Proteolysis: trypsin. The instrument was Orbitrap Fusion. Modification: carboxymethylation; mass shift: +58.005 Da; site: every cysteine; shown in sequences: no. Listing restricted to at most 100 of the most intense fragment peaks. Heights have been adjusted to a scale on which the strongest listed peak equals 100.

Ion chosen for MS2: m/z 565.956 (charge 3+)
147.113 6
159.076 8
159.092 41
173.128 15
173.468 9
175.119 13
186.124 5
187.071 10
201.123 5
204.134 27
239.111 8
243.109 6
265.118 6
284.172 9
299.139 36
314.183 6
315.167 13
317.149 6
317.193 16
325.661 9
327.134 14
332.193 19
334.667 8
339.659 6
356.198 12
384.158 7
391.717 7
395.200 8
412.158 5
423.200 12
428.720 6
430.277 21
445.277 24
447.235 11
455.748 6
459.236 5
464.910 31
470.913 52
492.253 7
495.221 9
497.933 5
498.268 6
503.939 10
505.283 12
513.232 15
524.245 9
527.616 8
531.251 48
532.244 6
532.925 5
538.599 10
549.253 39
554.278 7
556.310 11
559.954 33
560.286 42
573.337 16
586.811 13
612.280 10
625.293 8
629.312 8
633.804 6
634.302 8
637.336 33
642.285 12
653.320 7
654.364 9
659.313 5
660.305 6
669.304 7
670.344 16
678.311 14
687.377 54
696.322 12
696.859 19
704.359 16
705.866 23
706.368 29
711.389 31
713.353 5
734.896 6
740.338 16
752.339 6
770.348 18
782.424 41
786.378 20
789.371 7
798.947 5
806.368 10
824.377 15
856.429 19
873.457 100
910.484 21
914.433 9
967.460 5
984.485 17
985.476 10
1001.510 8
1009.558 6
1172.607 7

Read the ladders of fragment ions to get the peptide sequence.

Precursor at m/z 565.956 and 3+, hence neutral mass 1694.846 Da.

Reading from the C-terminal end, the y series starts at water plus a proton (19.018):
y1 175.119: +156.101 = R
y3 317.193: +142.074 = perhaps A + A
y4 430.277: +113.084 = L/I
y6 654.364: +224.087 = tentatively H + S, order unknown
y7 711.389: +57.025 = G
y8 782.424: +71.035 = A
y9 910.484: +128.060 = Q
y10 1009.558: +99.074 = V
y11 1172.607: +163.049 = Y
End of the y ladder to MH+: 523.25 = a gap that this step does not resolve

b ladder, read from the N-terminal end, beginning with a proton (1.007):
b ion 187.071: +186.064 = tentatively W, or A + D, or E + G, order unknown
b ion 423.200: +236.129 = tentatively H + V, order unknown
b ion 524.245: +101.045 = T
b ion 786.378: +262.133 = tentatively V + Y, order unknown
b ion 914.433: +128.055 = Q
b ion 985.476: +71.043 = A

Together the steps give <186.064><236.129>TYVQAG<224.087>L<142.074>R, with each open stretch written as its mass. Any L could be I.

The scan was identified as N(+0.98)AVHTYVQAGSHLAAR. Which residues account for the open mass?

The gap of 186.064 is N(+0.98)A, calculated 186.064.
The gap of 236.129 is VH, calculated 236.127.
The gap of 224.087 is SH, calculated 224.091.
The gap of 142.074 is AA, calculated 142.074.
Its calculated mass is 1694.849 Da, and the precursor gives 1694.846.

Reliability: 98%
Matched peaks: y13 3+ = 470.913, precursor-NH3 3+ = 560.286, y8 = 782.424, y12 2+ = 637.336, precursor-H2O 3+ = 559.954, y7 = 711.389, y13 2+ 13C = 706.368, y13 2+ = 705.866, y4 = 430.277, y9 = 910.484, b7 = 786.378, y13-H2O 2+ = 696.859, y3 = 317.193, b10-NH3 2+ = 513.232, y1 = 175.119, y11 2+ = 586.811, b4 = 423.200, y10 2+ = 505.283, y7 2+ = 356.198, y9-NH3 2+ = 447.235, y14 3+ = 503.939, b9 = 985.476, b2 = 187.071, y6 = 654.364, y5 2+ = 284.172, b5 = 524.245, b8 = 914.433, b12 2+ 13C = 634.302, y15 3+ = 527.616, a2 = 159.076, y8 2+ = 391.717, y11 = 1172.607, b6-H2O = 669.304, y10 = 1009.558, b12 2+ = 633.804, y9 2+ = 455.748, b9-H2O = 967.460